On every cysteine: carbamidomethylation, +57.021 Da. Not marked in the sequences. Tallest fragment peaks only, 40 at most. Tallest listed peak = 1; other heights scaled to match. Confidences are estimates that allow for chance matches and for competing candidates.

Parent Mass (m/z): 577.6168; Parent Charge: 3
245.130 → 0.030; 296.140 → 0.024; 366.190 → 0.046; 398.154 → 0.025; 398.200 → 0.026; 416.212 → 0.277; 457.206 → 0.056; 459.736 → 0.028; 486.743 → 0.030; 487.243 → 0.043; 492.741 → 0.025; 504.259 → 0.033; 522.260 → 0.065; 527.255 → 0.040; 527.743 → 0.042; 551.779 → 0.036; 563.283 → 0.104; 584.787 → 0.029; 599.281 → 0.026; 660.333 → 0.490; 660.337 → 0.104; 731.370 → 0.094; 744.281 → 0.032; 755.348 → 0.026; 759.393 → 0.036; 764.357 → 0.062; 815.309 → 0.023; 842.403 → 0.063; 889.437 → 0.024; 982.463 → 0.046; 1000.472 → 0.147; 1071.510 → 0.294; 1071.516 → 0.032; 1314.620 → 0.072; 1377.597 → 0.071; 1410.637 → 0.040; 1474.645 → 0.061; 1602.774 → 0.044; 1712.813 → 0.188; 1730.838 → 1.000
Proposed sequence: KKPPM[Oxidation]EDSAAPFPN[Deamidated]GK 0.90
Mods: oxidation on M5 and deamidation on N14
Formula: C76H119N19O25S
Monoisotopic mass: 1729.8345 Da
Precursor error: -3.4 ppm
Matched intensity: 60%
From protein: Catalase (Amuc_2070, B2UPA8)
Residues: 4-19
Species: Akkermansia muciniphila
Measured neutral mass: 1729.829 Da
Residues whose order the peaks leave open: P4-D7, S8-A9, P13-N14, G15-K16
Matched peaks: y7++ at 366.190, y4-H2O at 398.200, y4 at 416.212, int. PFPN[Deamidated] at 457.206, b10-H2O++ at 527.255, b10-NH3++ at 527.743, y5 at 563.283, b11++ at 584.787, y6 at 660.337, y7 at 731.370, b14-H2O++ at 755.348, b14++ at 764.357, b7 at 842.403, y9 at 889.437, b9-H2O at 982.463, b9 at 1000.472, b10 at 1071.516, y13 at 1377.597, y14 at 1474.645, parent at 1730.838

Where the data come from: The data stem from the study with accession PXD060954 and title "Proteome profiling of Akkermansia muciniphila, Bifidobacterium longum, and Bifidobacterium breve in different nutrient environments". The biological source of the sample is Akkermansia muciniphila ATCC BAA-835. Experimental condition: strain: ATCC BAA-835; treatment: monoculture; medium: BHI base medium; material: cell pellet; time: 24 h. Peptides were produced with trypsin as the protease. Measured on timsTOF Pro.